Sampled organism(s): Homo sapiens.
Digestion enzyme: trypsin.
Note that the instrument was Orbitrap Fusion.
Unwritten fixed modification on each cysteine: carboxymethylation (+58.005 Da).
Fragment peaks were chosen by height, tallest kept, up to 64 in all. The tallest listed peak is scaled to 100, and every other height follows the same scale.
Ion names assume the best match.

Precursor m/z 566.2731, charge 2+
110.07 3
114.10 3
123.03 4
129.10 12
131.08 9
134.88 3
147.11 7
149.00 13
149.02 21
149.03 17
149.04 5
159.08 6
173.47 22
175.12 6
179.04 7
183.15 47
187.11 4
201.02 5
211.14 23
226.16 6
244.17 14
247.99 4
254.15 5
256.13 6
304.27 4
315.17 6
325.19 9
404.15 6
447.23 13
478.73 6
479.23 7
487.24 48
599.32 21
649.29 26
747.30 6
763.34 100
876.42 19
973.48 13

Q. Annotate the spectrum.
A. 131.08 = a2 | 159.08 = b2 | 175.12 = y1 | 183.15 = int PI-CO | 211.14 = int PI | 256.13 = b3 | 315.17 = int INS | 325.19 = int PIN | 404.15 = int NSDS | 447.23 = y4 | 478.73 = y9-NH3²⁺ | 487.24 = y9²⁺ | 649.29 = y6 | 763.34 = y7 | 876.42 = y8 | 973.48 = y9

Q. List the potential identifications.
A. SAPINSDSQGR (confidence 99%)

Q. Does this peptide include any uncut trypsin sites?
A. Zero.

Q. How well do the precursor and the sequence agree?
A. The computed m/z is 566.2731; the error is therefore 0.0 ppm.

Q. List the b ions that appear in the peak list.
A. b2 and b3.

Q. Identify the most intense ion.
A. Ion y7 is the peak at m/z 763.34: the last 7 residues (NSDSQGR), charge 1+.